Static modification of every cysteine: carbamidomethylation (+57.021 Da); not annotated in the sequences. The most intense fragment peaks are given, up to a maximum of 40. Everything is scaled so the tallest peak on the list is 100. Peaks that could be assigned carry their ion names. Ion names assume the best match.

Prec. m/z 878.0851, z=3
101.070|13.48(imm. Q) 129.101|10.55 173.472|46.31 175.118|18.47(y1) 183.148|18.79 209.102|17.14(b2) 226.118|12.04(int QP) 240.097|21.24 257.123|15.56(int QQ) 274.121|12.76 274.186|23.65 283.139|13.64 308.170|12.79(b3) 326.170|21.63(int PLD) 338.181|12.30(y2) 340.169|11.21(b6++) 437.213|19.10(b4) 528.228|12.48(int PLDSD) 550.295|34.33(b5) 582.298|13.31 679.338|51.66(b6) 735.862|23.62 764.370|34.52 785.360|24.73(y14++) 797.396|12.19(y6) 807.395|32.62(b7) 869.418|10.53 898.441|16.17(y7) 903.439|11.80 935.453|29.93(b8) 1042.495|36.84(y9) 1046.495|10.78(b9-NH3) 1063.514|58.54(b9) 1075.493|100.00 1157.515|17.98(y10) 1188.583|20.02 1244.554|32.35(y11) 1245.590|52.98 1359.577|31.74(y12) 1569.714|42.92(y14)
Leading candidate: HAVELEQQQPLDSDGSTNTMLYR
ID confidence: 99%
Other candidates: -
PTMs: none
Elemental formula: C110H174N32O41S
Precursor mass error: +3.8 ppm
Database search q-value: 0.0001
Neutral mass: 2631.233 Da

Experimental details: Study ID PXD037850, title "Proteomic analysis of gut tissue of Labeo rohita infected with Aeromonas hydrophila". Sample organism: Labeo rohita. Experimental condition: material: intestine tissue; treatment: vehicle (PBS injection); time: 48 hours post infection. Proteins were proteolysed with trypsin. Instrument used: Orbitrap Fusion. Fragmentation used: HCD.